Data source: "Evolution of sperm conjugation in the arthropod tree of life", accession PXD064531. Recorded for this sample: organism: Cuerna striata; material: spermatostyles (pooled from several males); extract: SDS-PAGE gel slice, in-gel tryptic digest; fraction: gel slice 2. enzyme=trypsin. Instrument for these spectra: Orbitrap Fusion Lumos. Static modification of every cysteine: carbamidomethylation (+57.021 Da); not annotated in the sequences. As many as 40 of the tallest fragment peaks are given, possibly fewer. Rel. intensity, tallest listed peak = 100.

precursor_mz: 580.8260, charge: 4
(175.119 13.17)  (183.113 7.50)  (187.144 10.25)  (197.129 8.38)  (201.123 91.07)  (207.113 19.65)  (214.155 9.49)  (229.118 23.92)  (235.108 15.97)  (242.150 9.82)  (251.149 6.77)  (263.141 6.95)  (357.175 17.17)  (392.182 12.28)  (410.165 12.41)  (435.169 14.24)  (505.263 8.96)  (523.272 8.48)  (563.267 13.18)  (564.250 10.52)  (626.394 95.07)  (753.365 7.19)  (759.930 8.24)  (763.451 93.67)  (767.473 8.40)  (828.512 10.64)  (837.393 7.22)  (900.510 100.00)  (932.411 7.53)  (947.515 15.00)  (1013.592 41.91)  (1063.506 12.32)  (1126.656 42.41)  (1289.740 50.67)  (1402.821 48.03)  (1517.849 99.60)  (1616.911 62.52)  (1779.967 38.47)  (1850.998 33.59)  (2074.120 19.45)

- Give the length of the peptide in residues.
  20 residues long.

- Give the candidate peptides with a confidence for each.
  #1 DLQLAYVDLYLIHHPVGVVR (99%)

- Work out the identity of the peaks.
  y8: 900.510
y13: 1517.849
y6: 626.394
y7: 763.451
a2: 201.123
y14: 1616.911
y11: 1289.740
y12: 1402.821
y9: 1013.592
y15: 1779.967
y16: 1850.998
b2: 229.118
b3: 357.175
y1: 175.119
internal DLY: 392.182
internal LQ: 242.150
internal LQ-28: 214.155
internal DLYL: 505.263
internal PV: 197.129
internal IH: 251.149

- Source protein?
  NADP-dependent oxidoreductase domain-containing protein (g.36223, A0A1B6FRX0, Cuerna arida), residues 106 to 125.